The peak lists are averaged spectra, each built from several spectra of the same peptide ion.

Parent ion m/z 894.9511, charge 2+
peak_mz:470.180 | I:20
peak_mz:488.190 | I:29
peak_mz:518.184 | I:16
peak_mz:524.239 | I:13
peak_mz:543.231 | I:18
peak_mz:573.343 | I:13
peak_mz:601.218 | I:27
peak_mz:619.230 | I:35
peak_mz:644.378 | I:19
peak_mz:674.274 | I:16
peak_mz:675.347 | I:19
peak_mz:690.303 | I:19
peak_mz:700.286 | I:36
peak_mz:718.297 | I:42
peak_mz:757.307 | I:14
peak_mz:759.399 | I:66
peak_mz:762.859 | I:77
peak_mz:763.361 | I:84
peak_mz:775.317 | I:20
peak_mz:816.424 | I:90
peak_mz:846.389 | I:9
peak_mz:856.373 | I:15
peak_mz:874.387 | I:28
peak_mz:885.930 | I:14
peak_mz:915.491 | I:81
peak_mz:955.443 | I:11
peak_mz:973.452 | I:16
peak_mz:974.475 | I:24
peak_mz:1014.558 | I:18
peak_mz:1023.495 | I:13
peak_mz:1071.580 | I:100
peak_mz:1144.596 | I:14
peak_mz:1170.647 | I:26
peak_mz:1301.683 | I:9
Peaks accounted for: 573.343 y4 | 644.378 y5 +A | 759.399 y6 +D | 816.424 y7 +G | 915.491 y8 +V | 1014.558 y9 +V | 1071.580 y10 +G | 1170.647 y11 +V | 1301.683 y12 +M | 488.190 b5 | 619.230 b6 +M | 718.297 b7 +V | 775.317 b8 +G | 874.387 b9 +V | 973.452 b10 +V | 470.180 b5-H2O | 601.218 b6-H2O | 700.286 b7-H2O | 757.307 b8-H2O | 856.373 b9-H2O | 955.443 b10-H2O | 690.303 a7 | 846.389 a9 | 885.930 precursor-H2O++
What it could be:
  SIDGDMVGVVGDAWVLR | very high
Mods: none
Bond coverage: 9 of 16

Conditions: Origin (species): Zea mays. Acquired with CID fragmentation.